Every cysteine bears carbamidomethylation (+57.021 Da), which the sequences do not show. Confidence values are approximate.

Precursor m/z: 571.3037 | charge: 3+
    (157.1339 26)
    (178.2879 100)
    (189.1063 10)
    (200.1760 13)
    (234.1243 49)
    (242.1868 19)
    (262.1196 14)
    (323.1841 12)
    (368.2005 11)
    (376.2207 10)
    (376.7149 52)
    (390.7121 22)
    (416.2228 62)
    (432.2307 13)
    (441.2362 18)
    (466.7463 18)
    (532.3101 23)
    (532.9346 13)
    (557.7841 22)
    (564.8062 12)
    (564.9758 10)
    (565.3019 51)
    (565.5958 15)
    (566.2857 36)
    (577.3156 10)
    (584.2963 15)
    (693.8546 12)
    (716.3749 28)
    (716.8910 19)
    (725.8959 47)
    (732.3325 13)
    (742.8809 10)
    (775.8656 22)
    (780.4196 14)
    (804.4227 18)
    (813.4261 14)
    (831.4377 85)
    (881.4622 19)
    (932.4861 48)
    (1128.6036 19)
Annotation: a2 234.1243, b2 262.1196, internal GKH 323.1841, y3 376.2207, b7++ 390.7121, y7++ 416.2228, b8-H2O++ 432.2307, b8++ 441.2362, y8++ 466.7463, y5 532.3101, y10++ 564.8062, p-H2O+++ 565.3019, b5-H2O 566.2857, b5 584.2963, y6-H2O 716.3749, y13-H2O++ 716.8910, y13++ 725.8959, b7 780.4196, y7-H2O 813.4261, y7 831.4377, b8 881.4622, y8 932.4861, y10 1128.6036
Possible sequences:
  NFGKHPVTPW[+15.9949]GVQTK (speculative)
Precursor neutral mass: 1710.889 Da

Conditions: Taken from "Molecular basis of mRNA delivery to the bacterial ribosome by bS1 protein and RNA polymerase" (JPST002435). Sampled organism(s): Escherichia coli. Proteolytic enzyme: trypsin. Which instrument and fragmentation? Orbitrap Fusion Lumos and HCD.